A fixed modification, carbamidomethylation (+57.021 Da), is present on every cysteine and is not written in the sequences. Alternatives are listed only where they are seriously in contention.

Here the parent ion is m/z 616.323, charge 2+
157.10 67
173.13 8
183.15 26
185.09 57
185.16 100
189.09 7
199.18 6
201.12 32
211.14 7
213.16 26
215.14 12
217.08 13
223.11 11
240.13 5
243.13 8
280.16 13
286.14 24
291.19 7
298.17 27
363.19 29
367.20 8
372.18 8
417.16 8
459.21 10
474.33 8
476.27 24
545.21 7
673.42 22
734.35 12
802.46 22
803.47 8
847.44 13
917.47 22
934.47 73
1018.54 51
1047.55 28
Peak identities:
mz,ion
363.19,y3 +SEK
476.27,y4 +L
734.35,y6 +EE
847.44,y7 +L
934.47,y8 +S
1047.55,y9 +L
185.09,b2 +SP
298.17,b3 +L
280.16,b3-H2O
367.20,b4-H2O
157.10,a2
173.13,internal LS-CO
183.15,internal PL-CO
189.09,internal SE-CO
201.12,internal LS
211.14,internal PL
215.14,internal LE-CO
217.08,internal SE
243.13,internal LE
459.21,internal SLEE
Peptide: SPLSLEELSEK
Est. probability: 99%
Runners-up: nothing close
Share of listed intensity explained: 59%; Bonds covered: 6 of 10; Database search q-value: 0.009; Order taken from the database: S1-P2, S9-K11

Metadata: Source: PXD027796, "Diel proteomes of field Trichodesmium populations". Field populations of the nitrogen-fixing cyanobacterium Trichodesmium were sampled over a diel cycle in the subtropical Atlantic to follow day-night oscillations of the proteome. Colonies were collected in biological triplicate at several time points, and the study asks how photosynthesis and nitrogen fixation can occur together during the day. Recorded for this sample: organism: Trichodesmium; material: colonies of mixed morphology; setting: open ocean surface, subtropical Atlantic; extract: SDS protein extract, tryptic digest. The peptides come from proteins digested with trypsin. Instrument of acquisition: Q Exactive HF.